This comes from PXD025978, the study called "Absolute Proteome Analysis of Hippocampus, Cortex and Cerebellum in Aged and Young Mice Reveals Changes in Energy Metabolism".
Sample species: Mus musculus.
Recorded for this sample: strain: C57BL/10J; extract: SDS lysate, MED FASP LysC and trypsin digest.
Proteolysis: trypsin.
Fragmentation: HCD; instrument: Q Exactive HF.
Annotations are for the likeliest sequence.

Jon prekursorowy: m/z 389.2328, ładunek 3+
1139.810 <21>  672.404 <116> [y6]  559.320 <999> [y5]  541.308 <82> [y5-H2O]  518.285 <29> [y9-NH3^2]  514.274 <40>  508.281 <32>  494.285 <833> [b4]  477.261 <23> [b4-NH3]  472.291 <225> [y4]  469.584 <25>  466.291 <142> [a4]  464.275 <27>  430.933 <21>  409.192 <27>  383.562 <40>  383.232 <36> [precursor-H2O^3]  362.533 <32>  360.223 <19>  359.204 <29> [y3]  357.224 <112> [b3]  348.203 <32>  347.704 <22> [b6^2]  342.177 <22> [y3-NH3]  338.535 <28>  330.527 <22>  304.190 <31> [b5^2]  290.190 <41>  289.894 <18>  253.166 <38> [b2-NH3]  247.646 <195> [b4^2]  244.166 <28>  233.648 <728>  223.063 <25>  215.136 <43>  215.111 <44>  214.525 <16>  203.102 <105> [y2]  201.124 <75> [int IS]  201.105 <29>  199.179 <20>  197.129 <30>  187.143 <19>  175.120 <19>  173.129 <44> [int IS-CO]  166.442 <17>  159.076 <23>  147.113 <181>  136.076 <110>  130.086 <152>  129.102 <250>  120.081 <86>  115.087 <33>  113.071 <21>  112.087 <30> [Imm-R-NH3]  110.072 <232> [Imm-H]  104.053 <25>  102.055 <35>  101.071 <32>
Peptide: IRSHISIRPS (almost certain, 99%)
PTMs: none
Chemical formula: C50H88N18O14
Matched intensity: 59%
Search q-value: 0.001
Protein match: Phosphatidylglycerophosphatase and protein-tyrosine phosphatase 1 (Ptpmt1, Q66GT5)
Organism: Mus musculus
Observed mass: 1164.677 Da
Peptide ends: one end was not made by the enzyme